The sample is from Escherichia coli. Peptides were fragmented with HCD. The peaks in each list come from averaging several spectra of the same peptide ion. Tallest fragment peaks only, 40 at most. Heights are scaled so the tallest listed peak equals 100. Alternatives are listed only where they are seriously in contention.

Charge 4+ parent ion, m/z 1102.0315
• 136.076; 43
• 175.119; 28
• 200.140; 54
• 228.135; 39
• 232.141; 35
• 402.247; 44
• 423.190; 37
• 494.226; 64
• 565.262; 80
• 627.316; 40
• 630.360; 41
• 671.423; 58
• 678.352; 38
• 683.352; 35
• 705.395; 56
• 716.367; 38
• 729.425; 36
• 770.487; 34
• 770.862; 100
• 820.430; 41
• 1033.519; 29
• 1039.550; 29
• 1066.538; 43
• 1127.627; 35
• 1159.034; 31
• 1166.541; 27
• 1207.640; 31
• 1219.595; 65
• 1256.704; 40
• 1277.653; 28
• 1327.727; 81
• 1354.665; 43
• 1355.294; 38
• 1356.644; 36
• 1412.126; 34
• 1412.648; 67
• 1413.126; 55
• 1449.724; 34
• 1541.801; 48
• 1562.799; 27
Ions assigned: {"136.076": "immonium Y", "175.119": "y1", "423.190": "b4", "494.226": "b5", "565.262": "b6", "678.352": "b7", "705.395": "y6", "716.367": "b14-H2O++", "820.430": "y7", "1033.519": "y9", "1219.595": "y11", "1277.653": "b12", "1449.724": "b14", "1562.799": "b15"}
Top candidate: Q[Gln->pyro-Glu]VDPAALTVHYVTALGTDSFSQQMLDAWR[Deamidated]GENVDTSLTQR (confidence 0.55) / Q[Gln->pyro-Glu]VDPAALTVHYVTALGTDSFSQQMLDAWRGEN[Deamidated]VDTSLTQR (confidence 0.30)
The site of the modification is ambiguous.